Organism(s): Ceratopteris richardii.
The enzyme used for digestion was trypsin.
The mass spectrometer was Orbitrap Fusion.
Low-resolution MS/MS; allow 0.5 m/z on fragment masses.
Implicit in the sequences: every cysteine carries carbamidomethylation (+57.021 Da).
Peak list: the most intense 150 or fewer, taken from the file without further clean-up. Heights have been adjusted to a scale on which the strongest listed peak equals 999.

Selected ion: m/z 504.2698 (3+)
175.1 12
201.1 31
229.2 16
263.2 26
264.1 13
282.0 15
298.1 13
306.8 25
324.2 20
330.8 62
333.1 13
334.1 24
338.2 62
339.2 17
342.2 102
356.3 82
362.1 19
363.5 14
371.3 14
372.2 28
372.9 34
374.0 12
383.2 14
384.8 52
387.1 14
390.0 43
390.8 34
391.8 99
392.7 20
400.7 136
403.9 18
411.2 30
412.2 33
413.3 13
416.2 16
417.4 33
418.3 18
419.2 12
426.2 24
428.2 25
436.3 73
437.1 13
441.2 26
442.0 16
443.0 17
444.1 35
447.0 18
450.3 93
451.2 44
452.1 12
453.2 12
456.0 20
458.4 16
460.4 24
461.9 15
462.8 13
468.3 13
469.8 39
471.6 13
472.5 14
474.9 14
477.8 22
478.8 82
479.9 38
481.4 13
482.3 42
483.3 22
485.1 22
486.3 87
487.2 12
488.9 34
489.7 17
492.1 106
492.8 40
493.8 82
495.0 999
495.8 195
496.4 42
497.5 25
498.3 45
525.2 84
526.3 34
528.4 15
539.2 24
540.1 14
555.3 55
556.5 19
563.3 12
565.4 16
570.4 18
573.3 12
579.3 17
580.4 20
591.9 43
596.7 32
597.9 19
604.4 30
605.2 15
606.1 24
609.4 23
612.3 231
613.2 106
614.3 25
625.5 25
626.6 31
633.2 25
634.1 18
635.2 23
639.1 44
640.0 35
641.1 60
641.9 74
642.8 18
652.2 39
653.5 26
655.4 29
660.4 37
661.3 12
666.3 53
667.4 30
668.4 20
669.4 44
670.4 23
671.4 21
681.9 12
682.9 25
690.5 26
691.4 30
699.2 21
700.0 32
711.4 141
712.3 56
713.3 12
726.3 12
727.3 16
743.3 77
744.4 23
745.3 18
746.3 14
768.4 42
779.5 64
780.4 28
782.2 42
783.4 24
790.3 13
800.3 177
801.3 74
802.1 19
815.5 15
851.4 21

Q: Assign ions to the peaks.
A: 356.3 -> b7^2, 391.8 -> y7-18^2, 400.7 -> y7^2, 450.3 -> y8^2 or b9^2, 478.8 -> y9^2, 493.8 -> b10^2, 525.2 -> y4, 526.3 -> y4 M+1, 555.3 -> b5, 556.5 -> b5 M+1, 612.3 -> y5, 613.2 -> y5 M+1, 711.4 -> b7, 712.3 -> b7 M+1, 743.3 -> y6, 744.4 -> y6 M+1, 768.4 -> b8, 800.3 -> y7, 801.3 -> y7 M+1

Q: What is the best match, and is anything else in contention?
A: LKDVVGVGMSYQSK
ID confidence: secure
Lower-ranked matches: n/a

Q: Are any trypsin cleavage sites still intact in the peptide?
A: The enzyme failed to cut after K2, giving a count of 1.

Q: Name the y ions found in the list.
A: y4, y5, y6, y7 and y9.